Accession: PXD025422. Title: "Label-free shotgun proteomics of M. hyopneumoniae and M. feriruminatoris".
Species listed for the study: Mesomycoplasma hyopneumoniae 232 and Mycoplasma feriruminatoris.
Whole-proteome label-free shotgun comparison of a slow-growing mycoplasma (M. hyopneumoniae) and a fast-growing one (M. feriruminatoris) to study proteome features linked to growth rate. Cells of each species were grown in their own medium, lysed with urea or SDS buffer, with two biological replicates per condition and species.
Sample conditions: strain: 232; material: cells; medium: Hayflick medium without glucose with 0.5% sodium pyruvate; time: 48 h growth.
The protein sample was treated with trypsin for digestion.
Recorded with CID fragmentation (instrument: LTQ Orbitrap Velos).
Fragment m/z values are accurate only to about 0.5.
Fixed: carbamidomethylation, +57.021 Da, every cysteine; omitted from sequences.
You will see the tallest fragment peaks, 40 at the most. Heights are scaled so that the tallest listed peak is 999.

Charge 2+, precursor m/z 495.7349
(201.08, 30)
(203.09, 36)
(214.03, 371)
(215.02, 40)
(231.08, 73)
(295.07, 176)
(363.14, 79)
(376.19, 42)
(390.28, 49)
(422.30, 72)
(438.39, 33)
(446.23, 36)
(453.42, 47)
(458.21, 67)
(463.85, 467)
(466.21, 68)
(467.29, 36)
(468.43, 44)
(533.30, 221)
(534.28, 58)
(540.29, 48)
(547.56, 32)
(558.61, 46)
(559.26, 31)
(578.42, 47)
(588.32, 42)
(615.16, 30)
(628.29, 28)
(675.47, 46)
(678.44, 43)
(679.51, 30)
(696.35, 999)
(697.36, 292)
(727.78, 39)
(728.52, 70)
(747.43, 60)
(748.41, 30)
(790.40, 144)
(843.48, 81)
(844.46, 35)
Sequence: FM[Oxidation]YGLSEK
Estimated confidence: very high
Mods: oxidation on M2
Molecular formula: C45H67N9O14S
Calculated monoisotopic mass: 989.4528 Da
Cleavages seen: 4 of 7
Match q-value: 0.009
Protein's organism: Mesomycoplasma hyopneumoniae
Measured neutral mass: 989.455 Da
Residues the ladder does not order: G4-L5, S6-K8
Fragment ions:
  363.14 y3
  533.30 y5
  696.35 y6
  843.48 y7
  422.30 y7++
  295.07 b2
  458.21 b3
  628.29 b5
  678.44 y6-H2O
  534.28 y5 13C
  697.36 y6 13C